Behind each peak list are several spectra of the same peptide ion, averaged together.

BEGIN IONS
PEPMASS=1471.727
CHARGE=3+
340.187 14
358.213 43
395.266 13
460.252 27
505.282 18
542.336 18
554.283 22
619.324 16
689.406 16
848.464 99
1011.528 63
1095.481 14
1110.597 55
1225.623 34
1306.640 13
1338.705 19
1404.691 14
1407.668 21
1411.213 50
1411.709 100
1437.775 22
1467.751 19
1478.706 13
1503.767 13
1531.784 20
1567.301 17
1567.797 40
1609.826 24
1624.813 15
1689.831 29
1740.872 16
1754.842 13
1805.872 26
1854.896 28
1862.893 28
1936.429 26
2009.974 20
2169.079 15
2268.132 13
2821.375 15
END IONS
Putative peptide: IAPIFFN[Deamidated]TMEDAGALPIEVDVSNLNMGDVIDVYPYKGEVR (confidence 0.85) / IAPIFFNTMEDAGALPIEVDVSN[Deamidated]LNMGDVIDVYPYKGEVR (confidence 0.10)
Same sequence; the site is what is uncertain.
Matched intensity: 87%
Protein: Aconitate hydratase B (acnB, P36683)
Residues: 278-317
Order not shown by the fragments: I1-I4, N7-T8, M9-E10, G13-A14, I17-D20, S22-L24, G27-D28, P34-K36, G37-R40
Ions assigned (best match): y4 = 460.252, y7 = 848.464, y8 = 1011.528, y9 = 1110.597, y10 = 1225.623, y11 = 1338.705, y12 = 1437.775, y14 = 1609.826, y15 = 1740.872, y16 = 1854.896, y19 = 2169.079, y20 = 2268.132, y25++ = 1411.213, y26++ = 1467.751, y28++ = 1531.784, y29++ = 1567.301, y30++ = 1624.813, y32++ = 1754.842, y34++ = 1862.893, y35++ = 1936.429, y36++ = 2009.974, b4 = 395.266, b5 = 542.336, b6 = 689.406, b16 = 1689.831, PIE internal = 340.187, PIF internal = 358.213, PIFF internal = 505.282, PIEVD internal = 554.283, y25++ M+1 = 1411.709, y29++ M+1 = 1567.797

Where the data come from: This one is from Escherichia coli. The fragments were produced by HCD.